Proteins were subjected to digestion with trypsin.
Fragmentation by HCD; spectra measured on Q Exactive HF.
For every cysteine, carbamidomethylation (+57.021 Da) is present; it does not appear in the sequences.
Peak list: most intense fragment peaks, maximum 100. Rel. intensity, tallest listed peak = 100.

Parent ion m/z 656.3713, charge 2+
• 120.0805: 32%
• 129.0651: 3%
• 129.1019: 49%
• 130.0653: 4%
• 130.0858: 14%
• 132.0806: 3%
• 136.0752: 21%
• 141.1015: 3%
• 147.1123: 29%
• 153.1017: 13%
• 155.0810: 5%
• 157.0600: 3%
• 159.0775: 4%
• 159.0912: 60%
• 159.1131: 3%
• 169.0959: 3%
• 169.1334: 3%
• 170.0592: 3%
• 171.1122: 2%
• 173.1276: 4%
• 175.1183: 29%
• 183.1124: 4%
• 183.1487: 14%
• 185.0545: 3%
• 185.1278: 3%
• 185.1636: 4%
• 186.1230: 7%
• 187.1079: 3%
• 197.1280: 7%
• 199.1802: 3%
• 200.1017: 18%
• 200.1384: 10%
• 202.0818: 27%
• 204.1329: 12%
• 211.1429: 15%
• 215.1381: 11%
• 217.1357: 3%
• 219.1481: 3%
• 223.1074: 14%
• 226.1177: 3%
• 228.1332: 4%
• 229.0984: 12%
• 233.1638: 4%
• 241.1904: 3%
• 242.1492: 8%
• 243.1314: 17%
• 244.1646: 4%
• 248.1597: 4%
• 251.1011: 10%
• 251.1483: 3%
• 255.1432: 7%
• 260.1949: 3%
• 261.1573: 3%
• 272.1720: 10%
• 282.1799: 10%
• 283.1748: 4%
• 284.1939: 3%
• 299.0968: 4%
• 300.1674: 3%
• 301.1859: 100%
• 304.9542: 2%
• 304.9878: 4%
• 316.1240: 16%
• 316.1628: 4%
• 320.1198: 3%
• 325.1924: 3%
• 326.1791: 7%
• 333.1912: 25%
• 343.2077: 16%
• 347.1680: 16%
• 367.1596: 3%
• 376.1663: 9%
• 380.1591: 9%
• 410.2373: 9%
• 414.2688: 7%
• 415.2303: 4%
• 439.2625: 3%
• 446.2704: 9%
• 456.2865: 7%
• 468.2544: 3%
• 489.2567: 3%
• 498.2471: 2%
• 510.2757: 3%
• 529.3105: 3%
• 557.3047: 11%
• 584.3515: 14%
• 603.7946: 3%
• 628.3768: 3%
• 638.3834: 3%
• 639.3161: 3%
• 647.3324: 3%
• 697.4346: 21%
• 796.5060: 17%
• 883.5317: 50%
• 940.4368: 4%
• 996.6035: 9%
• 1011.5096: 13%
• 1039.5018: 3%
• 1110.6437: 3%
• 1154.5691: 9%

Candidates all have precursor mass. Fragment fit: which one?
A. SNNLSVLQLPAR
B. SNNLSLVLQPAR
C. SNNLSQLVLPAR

A; SNNLSVLQLPAR. Matching the b and y ions to the spectrum gives 11 for A, 9 for B and 9 for C.

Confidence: 0.98
Fragment annotation:
- 175.1183: y1
- 343.2077: y3
- 456.2865: y4
- 584.3515: y5
- 697.4346: y6
- 796.5060: y7
- 883.5317: y8
- 996.6035: y9
- 1110.6437: y10
- 202.0818: b2
- 316.1240: b3
- 326.1791: y3-NH3
- 439.2625: y4-NH3
- 185.0545: b2-NH3
- 299.0968: b3-NH3
- 282.1799: int. LPA
- 410.2373: int. QLPA